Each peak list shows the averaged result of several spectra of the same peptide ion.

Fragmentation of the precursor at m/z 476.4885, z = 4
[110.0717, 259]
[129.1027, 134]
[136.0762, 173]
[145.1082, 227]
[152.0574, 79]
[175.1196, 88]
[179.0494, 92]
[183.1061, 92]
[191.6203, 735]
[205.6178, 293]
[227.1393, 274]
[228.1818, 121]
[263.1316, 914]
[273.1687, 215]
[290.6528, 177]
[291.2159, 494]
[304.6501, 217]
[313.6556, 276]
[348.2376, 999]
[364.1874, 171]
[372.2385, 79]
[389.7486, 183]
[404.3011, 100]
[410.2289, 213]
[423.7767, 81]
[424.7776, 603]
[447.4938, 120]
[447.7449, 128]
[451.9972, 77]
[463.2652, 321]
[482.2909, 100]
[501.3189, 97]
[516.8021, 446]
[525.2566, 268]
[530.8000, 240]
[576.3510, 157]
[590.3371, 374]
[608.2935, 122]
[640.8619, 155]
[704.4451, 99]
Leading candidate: (itraq4)-QHDTFS(ph)DK(itraq4)LDGK(itraq4)
Assignment confidence: 70%
Other contenders: (itraq4)-QHDT(ph)FSDK(itraq4)LDGK(itraq4) (confidence 30%)
The doubt is over which residue is modified.
Peak identities, taking the likeliest candidate:
| m/z | ion |
|---|---|
| 110.0717 | immonium H |
| 145.1082 | whole tag |
| 205.6178 | b2(2+) |
| 263.1316 | b3(2+) |
| 273.1687 | b1 |
| 291.2159 | y1 |
| 304.6501 | b4-18(2+) |
| 313.6556 | b4(2+) |
| 348.2376 | y2 |
| 410.2289 | b2 |
| 424.7776 | y5(2+) |
| 451.9972 | p-98(4+) |
| 463.2652 | y3 |
| 482.2909 | y6(2+) |
| 501.3189 | int DK(itraq4)L |
| 516.8021 | y7-98(2+) |
| 525.2566 | b3 |
| 576.3510 | y4 |
| 590.3371 | y8-98(2+) |
| 608.2935 | b4-18 |
| 640.8619 | y9-98(2+) |

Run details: Sampled organism(s): Plasmodium falciparum. The peptide ions were fragmented by HCD.